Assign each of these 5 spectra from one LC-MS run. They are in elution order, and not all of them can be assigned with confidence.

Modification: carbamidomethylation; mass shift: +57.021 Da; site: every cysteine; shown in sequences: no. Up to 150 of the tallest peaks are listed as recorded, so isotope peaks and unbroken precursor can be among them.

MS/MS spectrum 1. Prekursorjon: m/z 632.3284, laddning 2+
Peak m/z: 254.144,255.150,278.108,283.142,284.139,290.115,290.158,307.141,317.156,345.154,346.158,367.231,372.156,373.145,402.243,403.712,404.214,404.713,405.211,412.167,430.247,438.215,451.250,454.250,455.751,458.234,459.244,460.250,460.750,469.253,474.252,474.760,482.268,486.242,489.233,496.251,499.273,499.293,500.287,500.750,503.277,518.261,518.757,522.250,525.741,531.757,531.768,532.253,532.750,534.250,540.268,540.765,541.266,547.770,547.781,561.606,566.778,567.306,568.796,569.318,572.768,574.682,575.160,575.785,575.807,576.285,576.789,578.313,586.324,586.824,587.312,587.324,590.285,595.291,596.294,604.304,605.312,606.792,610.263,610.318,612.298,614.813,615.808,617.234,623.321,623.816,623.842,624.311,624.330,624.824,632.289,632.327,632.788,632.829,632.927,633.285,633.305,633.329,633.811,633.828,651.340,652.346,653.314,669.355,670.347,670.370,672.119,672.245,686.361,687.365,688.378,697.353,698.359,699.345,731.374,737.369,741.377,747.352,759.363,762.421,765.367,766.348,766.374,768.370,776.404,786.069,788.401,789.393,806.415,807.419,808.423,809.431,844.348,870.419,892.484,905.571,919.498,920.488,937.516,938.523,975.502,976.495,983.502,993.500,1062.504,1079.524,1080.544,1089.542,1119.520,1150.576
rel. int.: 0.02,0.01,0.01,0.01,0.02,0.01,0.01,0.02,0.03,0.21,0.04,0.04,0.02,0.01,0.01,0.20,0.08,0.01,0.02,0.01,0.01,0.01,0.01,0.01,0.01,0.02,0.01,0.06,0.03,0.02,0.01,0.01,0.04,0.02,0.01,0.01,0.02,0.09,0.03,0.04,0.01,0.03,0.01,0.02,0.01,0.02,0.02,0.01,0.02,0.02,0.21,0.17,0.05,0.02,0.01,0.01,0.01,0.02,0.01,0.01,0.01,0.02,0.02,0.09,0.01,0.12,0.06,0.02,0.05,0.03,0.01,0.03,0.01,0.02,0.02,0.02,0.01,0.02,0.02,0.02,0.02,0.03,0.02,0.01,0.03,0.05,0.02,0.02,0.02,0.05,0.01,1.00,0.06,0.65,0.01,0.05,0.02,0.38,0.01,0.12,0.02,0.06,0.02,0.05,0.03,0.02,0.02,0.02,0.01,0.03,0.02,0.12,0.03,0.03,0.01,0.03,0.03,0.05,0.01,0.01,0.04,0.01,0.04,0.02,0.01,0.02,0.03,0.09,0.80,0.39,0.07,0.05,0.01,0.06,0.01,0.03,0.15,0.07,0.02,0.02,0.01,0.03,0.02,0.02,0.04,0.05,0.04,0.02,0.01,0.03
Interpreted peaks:
a3	317.156
b3	345.154
b3 M+1	346.158
y3	402.243
y7 2+	403.712
y7 2+ M+1	404.214
y7 2+ M+2	404.713
y8-H2O 2+	451.250
b4	458.234
y8 2+	460.250
y8 2+ M+1	460.750
y4-NH3	482.268
y4	499.293
y9-NH3 2+	531.757
y9-NH3 2+ M+1	532.253
y9-NH3 2+ M+2	532.750
y9 2+	540.268
y9 2+ M+1	540.765
y9 2+ M+2	541.266
y10-H2O 2+	566.778
y10 2+	575.785
y10 2+ M+1	576.285
y10 2+ M+2	576.789
y5	586.324
y5 M+1	587.324
b5	595.291
p-H2O 2+	623.321
p-NH3 2+	623.816
p 2+	632.327
p 2+ M+1	632.829
y6-H2O	651.340
y6-NH3	652.346
y6	669.355
a7	737.369
b7-H2O	747.352
b7	765.367
y7-H2O	788.401
y7-NH3	789.393
y7	806.415
y7 M+1	807.419
y7 M+2	808.423
y7 M+3	809.431
y8	919.498
b9	975.502
y9-NH3	1062.504
y9	1079.524
b10	1089.542
y10	1150.576
Proposed sequence: LACIHT(-18.01)SPLNR, 0.45 / LACIHT(-18.01)SPINR, 0.45
These differ only by I and L, which have the same mass.

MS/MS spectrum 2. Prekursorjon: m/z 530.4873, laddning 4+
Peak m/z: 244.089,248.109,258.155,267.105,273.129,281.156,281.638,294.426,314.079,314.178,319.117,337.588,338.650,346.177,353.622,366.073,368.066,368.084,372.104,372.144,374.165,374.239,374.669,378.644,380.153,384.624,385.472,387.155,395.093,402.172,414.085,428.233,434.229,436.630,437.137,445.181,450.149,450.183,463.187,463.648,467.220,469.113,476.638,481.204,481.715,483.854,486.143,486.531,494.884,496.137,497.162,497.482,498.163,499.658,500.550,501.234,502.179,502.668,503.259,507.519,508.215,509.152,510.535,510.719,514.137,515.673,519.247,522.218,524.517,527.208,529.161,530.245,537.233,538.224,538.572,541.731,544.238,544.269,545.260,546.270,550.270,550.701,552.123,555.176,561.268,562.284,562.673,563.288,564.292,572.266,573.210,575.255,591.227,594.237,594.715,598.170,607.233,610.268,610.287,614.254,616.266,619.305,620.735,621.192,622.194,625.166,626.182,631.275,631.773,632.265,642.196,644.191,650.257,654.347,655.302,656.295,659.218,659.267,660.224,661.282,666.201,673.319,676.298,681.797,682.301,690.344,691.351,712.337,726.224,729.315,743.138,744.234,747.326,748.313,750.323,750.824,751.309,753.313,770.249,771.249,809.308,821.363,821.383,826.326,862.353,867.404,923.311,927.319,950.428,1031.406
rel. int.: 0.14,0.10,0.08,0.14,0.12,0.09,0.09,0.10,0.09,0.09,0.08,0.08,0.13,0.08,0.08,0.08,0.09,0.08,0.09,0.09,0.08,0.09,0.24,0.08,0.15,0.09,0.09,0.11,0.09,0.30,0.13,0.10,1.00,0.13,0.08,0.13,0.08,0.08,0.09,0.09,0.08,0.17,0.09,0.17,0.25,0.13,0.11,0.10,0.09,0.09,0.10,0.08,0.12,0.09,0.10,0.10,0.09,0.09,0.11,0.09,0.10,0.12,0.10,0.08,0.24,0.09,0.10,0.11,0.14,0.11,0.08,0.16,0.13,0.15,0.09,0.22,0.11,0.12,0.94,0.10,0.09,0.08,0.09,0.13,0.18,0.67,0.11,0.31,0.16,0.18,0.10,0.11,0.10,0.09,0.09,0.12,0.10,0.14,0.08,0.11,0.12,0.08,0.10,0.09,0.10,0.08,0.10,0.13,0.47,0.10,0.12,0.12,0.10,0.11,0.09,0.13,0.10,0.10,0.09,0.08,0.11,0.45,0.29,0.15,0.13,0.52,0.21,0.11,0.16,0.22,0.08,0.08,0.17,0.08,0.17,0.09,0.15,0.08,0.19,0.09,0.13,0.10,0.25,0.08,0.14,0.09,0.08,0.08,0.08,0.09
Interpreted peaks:
y5 2+	338.650
y6 2+	374.165
y3-H2O	428.233
y12 3+	500.550
y4-NH3	544.238
y4	561.268
y10 2+	631.275
y5-NH3	659.267
y5	676.298
y11 2+	681.797
y11 2+ M+1	682.301
y6-H2O	729.315
y6	747.326
y12 2+	750.323
y12 2+ M+1	750.824
y7	862.353
Proposed sequence: GSFSIQHTYHVDAN(+0.98)DRDR, 0.85
Precursor error: -14.8 ppm
Matched intensity: 11%
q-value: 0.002

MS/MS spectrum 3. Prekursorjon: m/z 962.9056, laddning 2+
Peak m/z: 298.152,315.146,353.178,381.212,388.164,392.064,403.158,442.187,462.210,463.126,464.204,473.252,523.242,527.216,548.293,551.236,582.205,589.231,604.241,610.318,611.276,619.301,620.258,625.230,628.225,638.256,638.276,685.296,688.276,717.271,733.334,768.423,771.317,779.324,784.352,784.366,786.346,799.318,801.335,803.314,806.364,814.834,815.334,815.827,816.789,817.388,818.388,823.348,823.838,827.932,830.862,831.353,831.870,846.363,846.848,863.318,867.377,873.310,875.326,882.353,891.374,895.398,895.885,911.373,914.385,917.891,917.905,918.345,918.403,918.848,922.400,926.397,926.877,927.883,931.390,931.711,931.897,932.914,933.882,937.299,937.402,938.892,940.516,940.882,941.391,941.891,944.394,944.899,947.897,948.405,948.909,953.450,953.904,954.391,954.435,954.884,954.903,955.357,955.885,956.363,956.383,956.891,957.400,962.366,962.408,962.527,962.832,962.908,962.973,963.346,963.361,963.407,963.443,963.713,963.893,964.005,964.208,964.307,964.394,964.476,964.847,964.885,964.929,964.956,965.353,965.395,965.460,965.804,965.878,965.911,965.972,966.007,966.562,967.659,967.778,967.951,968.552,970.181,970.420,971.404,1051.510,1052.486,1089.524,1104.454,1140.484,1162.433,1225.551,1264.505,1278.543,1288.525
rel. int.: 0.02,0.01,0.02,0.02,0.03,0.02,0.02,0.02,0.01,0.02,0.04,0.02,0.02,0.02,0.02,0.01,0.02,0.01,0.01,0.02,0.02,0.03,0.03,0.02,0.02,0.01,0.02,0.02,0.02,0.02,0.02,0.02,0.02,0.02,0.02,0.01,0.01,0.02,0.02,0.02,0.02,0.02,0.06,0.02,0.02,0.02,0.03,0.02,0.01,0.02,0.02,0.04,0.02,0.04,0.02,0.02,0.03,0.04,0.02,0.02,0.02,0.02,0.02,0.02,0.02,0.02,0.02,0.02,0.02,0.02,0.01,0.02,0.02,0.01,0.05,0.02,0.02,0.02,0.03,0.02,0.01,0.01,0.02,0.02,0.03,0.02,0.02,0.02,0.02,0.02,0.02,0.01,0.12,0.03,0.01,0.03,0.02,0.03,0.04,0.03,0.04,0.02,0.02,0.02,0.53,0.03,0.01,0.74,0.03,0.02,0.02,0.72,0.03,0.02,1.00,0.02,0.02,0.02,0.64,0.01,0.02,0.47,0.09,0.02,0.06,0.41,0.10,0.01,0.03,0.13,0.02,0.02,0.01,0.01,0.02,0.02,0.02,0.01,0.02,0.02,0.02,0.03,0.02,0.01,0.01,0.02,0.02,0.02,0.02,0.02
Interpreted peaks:
b4	464.204
y5	523.242
b5	551.236
b6-H2O	620.258
b6	638.276
y7	784.366
y15-H2O 2+	786.346
b8	806.364
y16 2+	830.862
y8-NH3	914.385
y8	931.390
b9	937.402
p-H2O 2+	953.904
p-NH3 2+	954.391
p 2+	962.908
y9-H2O	970.420
y9-NH3	971.404
b12	1288.525
Proposed sequence: YTAQSSPAMGM(+15.99)FNTSMGK, 0.30 / YTAQSSPAM(+15.99)GMFNTSMGK, 0.15
The peaks do not settle the modification site.

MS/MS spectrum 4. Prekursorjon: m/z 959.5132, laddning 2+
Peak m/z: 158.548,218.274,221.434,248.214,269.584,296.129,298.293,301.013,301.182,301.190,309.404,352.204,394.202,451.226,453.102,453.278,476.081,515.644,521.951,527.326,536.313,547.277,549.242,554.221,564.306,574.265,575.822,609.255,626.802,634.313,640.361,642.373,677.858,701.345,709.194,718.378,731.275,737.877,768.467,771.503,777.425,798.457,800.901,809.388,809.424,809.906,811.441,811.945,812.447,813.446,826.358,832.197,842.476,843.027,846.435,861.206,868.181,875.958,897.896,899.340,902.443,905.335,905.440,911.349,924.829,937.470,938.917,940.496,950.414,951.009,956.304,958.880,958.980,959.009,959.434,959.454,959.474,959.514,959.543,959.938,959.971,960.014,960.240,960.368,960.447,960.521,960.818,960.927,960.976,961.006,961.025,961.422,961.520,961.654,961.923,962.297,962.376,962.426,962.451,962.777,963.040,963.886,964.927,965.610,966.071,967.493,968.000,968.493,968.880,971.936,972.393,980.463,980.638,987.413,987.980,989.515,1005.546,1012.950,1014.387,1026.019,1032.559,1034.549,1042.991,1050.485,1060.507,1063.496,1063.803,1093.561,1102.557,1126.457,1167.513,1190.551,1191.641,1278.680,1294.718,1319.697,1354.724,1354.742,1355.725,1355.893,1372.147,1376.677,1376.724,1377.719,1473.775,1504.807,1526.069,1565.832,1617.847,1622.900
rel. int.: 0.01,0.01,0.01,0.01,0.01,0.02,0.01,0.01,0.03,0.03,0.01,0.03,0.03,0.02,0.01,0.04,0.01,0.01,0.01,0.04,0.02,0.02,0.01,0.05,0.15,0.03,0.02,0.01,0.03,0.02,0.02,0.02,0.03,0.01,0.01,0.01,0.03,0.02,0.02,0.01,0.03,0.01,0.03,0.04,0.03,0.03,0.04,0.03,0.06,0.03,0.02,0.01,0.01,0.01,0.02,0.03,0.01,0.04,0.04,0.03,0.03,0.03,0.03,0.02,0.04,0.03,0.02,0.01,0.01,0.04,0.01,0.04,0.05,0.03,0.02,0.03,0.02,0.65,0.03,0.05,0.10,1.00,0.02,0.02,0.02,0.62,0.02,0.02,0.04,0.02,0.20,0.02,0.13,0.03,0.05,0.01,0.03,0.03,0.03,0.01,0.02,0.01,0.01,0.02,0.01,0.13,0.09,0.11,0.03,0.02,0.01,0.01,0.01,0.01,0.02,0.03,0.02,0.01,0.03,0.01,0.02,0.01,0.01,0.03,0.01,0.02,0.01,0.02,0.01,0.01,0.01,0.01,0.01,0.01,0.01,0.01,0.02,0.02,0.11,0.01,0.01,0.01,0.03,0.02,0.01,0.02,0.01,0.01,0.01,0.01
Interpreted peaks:
y3	301.190
b4	394.202
b5	451.226
a6	536.313
b6-NH3	547.277
b6	564.306
y6	640.361
y13 2+	677.858
b8-NH3	701.345
b8	718.378
y7	768.467
b16-NH3 2+	800.901
b16 2+	809.424
y16 2+	811.441
y16 2+ M+1	811.945
y16 2+ M+2	812.447
p-NH3 2+	951.009
p 2+	959.514
y9	1032.559
b13	1278.680
y13	1354.742
b16	1617.847
Proposed sequence: PAQPGLPGPATYKPELPGK, 0.99
Precursor error: -12.6 ppm
Matched intensity: 21%
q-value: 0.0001
Peptide ends: one end was not made by the enzyme

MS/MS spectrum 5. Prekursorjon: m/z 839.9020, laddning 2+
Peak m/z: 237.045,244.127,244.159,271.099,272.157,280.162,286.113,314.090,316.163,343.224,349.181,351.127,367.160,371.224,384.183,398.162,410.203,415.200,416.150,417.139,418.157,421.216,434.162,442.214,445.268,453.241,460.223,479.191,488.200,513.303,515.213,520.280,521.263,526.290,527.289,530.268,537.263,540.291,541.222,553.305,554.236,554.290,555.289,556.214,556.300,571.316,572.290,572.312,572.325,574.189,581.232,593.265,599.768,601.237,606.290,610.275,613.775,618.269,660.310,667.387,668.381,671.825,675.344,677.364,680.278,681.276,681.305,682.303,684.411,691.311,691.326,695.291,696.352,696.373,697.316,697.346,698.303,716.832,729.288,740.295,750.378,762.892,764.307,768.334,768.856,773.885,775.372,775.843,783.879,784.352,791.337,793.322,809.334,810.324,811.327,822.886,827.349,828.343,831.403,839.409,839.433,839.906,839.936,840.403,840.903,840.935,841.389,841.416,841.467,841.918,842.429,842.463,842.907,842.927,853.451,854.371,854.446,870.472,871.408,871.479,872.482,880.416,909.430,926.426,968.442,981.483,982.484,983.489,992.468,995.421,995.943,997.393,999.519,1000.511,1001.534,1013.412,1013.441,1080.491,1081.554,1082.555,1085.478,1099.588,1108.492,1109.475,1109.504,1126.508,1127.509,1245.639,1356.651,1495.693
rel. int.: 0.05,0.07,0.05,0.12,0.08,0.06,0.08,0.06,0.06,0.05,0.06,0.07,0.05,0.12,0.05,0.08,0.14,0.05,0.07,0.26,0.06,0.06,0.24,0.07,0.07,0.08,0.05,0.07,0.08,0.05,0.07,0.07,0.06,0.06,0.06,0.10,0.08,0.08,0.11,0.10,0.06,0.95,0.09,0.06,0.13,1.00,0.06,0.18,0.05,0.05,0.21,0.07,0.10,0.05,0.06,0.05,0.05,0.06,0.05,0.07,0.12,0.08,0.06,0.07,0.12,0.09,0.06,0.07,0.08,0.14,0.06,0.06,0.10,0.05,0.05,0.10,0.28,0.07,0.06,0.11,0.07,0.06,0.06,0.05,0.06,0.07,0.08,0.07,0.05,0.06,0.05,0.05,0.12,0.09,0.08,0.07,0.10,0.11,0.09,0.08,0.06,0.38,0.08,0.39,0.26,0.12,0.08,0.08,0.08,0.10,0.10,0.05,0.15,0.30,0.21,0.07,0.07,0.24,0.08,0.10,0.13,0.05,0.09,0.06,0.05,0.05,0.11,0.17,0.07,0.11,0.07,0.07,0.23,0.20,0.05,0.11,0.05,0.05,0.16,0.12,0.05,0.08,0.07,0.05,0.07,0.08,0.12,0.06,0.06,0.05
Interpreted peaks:
b3	271.099
internal YFV	410.203
b4-H2O	416.150
b4-NH3	417.139
b4	434.162
y5-NH3	554.290
y5-NH3 M+1	555.289
y5	571.316
b5	581.232
y6-NH3	667.387
y6	684.411
y11-NH3 2+	696.352
y13-H2O 2+	773.885
b7-H2O	791.337
b7	809.334
p-NH3 2+	831.403
p 2+	839.906
p 2+ M+1	840.403
p 2+ M+2	840.903
y7-NH3	853.451
y7	870.472
y7 M+1	871.479
y8-NH3	982.484
b8	995.421
y8	999.519
y9-NH3	1081.554
y9-NH3 M+1	1082.555
b9	1108.492
b9 M+1	1109.504
y10	1245.639
Proposed sequence: NS(-18.01)SYFVEWIPNNVK, 0.45 / NSS(-18.01)YFVEWIPNNVK, 0.45
The peaks do not settle the modification site.

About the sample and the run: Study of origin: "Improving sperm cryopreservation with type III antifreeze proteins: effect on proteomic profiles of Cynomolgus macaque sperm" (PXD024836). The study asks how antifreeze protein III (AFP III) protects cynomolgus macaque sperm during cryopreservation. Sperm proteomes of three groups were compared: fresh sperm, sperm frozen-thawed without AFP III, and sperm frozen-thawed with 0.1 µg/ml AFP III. Sample conditions: organism: Macaca fascicularis; material: sperm. The digestion used trypsin. These spectra were measured on timsTOF Pro.